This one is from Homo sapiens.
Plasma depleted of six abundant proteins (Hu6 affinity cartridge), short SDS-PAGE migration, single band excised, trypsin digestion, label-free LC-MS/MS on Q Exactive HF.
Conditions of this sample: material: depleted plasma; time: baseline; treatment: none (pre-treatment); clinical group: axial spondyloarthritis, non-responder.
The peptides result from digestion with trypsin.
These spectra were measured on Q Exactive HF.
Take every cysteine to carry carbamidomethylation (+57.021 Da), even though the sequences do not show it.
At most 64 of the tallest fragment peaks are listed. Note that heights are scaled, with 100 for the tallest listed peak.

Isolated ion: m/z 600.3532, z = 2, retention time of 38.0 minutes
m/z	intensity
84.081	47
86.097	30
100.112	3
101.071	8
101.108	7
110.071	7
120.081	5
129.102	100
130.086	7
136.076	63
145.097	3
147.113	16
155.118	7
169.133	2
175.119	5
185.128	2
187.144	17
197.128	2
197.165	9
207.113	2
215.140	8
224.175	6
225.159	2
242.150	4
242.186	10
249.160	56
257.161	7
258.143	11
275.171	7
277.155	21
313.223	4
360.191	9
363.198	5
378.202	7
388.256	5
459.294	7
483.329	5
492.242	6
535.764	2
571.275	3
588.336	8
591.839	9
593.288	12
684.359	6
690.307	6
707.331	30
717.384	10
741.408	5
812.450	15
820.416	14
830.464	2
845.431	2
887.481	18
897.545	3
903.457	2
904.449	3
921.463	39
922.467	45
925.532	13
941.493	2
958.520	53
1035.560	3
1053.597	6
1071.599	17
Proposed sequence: KLAGLEEALQK
Confidence: very high
Other contenders: -
Molecular formula: C53H94N14O17 | Precursor error: -0.2 ppm | Intensity explained: 52% | From protein: Keratin, type II cuticular Hb2 (KRT82, Q9NSB4) | Taxon: Homo sapiens | Precursor neutral mass: 1198.692 Da | Cleavage: one end was not made by the enzyme
Interpreted peaks: {"84.081": "K-NH3 immonium", "86.097": "L/I immonium", "101.071": "Q immonium", "101.108": "a1", "129.102": "y1-H2O", "130.086": "y1-NH3", "147.113": "y1", "224.175": "b2-H2O", "225.159": "b2-NH3", "242.150": "internal-LAG", "242.186": "b2", "257.161": "y2-H2O", "258.143": "y2-NH3", "275.171": "y2", "313.223": "b3", "388.256": "y3", "459.294": "y4", "483.329": "b5", "588.336": "y5", "591.839": "precursor-NH3^2", "717.384": "y6", "741.408": "b7", "812.450": "b8", "830.464": "y7", "887.481": "y8", "897.545": "a9", "925.532": "b9", "941.493": "y9-NH3", "958.520": "y9", "1053.597": "b10", "1071.599": "y10"}